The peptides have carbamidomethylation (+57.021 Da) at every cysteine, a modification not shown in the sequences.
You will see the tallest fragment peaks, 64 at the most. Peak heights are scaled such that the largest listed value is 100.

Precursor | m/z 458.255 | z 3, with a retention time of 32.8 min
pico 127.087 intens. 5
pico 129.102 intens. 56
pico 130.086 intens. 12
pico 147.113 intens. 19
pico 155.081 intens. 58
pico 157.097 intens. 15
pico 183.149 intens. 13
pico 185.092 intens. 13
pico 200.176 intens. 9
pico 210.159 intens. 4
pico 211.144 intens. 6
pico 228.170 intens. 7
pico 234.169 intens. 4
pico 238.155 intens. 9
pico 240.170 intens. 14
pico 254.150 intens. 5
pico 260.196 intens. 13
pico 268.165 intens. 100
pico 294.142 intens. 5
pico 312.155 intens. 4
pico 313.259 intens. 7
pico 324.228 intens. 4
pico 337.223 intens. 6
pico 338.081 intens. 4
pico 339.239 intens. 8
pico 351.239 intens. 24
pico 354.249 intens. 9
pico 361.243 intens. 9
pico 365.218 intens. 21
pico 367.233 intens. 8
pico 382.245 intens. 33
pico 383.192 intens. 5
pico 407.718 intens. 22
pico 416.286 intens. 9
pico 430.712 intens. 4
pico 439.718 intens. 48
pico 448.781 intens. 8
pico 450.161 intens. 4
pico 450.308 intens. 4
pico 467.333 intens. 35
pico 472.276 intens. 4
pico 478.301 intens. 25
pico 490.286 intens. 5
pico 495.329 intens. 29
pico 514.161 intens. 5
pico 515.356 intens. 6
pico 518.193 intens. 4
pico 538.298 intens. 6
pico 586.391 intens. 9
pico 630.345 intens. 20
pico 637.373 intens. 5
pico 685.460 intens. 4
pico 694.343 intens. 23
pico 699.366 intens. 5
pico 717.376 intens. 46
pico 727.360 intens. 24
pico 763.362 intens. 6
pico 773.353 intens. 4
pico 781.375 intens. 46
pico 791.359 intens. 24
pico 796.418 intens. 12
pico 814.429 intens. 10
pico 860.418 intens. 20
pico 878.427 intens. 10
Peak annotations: 129.10 = y1-H2O, 130.09 = y1-NH3, 147.11 = y1, 200.18 = a2, 210.16 = b2-H2O, 211.14 = b2-NH3, 228.17 = b2, 254.15 = int VPG, 260.20 = y2, 268.17 = int PGI, 354.25 = a4, 361.24 = y3, 365.22 = b4-NH3, 367.23 = int VPGI, 382.25 = b4, 407.72 = y8-CH4SO++, 430.71 = y8-H2O++, 439.72 = y8++, 467.33 = a5, 472.28 = y4-H2O, 478.30 = b5-NH3, 490.29 = y4, 495.33 = b5, 518.19 = int PSGM[+15.9949]E, 630.35 = y6-CH4SO, 694.34 = y6, 717.38 = y7-CH4SO, 763.36 = y7-H2O, 781.38 = y7, 814.43 = y8-CH4SO, 860.42 = y8-H2O, 878.43 = y8
Leading candidate: KVPGIPSGM[+15.9949]ETLK (confident)
Formula: C60H105N15O19S | Intensity explained: 67% | Bonds covered: 9 of 12 | Source protein: Sulfotransferase 1A2 (SULT1A2, P50226) | Location: 85-97

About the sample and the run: The sample was prepared from Homo sapiens. Fragment ions were generated by HCD.